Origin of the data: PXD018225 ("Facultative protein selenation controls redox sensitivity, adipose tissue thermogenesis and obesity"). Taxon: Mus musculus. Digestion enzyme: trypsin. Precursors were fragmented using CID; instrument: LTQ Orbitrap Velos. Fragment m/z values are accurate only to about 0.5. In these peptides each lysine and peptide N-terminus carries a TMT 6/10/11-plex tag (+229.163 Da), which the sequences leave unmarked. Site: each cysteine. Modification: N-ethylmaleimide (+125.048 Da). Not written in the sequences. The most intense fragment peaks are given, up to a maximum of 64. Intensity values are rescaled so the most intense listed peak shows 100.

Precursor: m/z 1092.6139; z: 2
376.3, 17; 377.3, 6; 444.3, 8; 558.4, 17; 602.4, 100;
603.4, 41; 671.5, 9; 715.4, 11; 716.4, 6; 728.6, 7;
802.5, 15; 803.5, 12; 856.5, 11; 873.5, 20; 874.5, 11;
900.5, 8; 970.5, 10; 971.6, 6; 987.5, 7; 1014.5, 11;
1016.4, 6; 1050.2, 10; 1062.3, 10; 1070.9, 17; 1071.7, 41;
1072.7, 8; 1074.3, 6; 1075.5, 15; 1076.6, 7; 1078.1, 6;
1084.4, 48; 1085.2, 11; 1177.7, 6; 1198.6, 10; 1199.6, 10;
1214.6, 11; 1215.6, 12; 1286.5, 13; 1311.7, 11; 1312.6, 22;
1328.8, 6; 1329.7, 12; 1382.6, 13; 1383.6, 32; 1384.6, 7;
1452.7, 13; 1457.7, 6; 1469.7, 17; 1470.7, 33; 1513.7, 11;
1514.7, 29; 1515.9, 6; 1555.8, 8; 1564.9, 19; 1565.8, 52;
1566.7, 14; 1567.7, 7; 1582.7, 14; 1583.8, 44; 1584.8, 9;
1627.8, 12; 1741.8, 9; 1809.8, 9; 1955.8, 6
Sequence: TLNLGQNCIASLPEK
Estimated probability: 99%
Next best: none close
Mods: only the fixed ones; Share of listed intensity explained: 53%; Bond coverage: 12 of 14; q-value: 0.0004; Protein match: Volume-regulated anion channel subunit LRRC8D (Lrrc8d, Q8BGR2); Taxon: Mus musculus; Neutral mass: 2183.213 Da
Fragment matches: 376.3 (y1), 377.3 (y1 13C), 444.3 (b2), 558.4 (b3), 602.4 (y3), 603.4 (y3 13C), 671.5 (b4), 715.4 (y4), 716.4 (y4 13C), 728.6 (b5), 802.5 (y5), 856.5 (b6), 873.5 (y6), 874.5 (y6 13C), 970.5 (b7), 971.6 (b7 13C), 1084.4 (parent-NH3 2+), 1198.6 (b8), 1214.6 (y8), 1311.7 (b9), 1328.8 (y9), 1382.6 (b10), 1452.7 (b11-NH3), 1469.7 (b11), 1513.7 (y11), 1564.9 (b12-H2O), 1565.8 (b12-NH3), 1566.7 (b12-NH3 13C), 1582.7 (b12)